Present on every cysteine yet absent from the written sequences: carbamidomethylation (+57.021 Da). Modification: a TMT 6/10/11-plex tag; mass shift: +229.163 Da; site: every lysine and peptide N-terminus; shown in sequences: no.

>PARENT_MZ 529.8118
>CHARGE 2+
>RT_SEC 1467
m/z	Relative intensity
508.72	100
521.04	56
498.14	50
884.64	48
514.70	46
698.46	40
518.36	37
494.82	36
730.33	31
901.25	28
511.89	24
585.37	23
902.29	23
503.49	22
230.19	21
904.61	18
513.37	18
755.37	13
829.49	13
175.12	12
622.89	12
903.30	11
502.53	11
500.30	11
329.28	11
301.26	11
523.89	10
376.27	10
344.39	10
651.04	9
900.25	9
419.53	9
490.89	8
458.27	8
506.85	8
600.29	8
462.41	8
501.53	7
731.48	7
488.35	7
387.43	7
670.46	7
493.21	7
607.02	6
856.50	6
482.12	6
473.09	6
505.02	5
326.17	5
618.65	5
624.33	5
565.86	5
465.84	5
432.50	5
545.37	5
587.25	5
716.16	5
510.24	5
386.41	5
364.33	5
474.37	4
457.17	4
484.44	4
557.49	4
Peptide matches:
1. VGQALGER (confidence 0.99)
Modified residues: only the fixed ones
Chemical formula: C42[13C]4H80N13[15N]O14
Calculated mass: 1057.6083 Da
Explained intensity: 29%
Bond coverage: 7 of 7
Protein match: Trafficking protein particle complex subunit 6A (TRAPPC6A, O75865)
Location: 44-51
Protein's organism: Homo sapiens
Precursor neutral mass: 1057.609 Da
Residues the ladder does not order: none
Fragment matches: y1 175.12, y4 474.37, y5 545.37, y7 730.33, b1 329.28, b2 386.41, b4 585.37, b5 698.46, b6 755.37, b7 884.64, y4-NH3 457.17, a1 301.26, a5 670.46, a7 856.50, precursor-H2O++ 521.04, y7 13C 731.48

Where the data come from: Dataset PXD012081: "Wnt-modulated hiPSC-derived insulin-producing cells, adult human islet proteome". Sample species: Homo sapiens. Sample details: run type: fraction series; material: hiPSC-derived pancreatic endocrine cells and adult pancreatic islets (mixed in TMT pool); extract: basic pH reversed-phase peptide fraction. The proteins had been digested by trypsin. Fragmentation by CID; spectra measured on Orbitrap Fusion. MS2 resolution: low (0.5 m/z tolerance).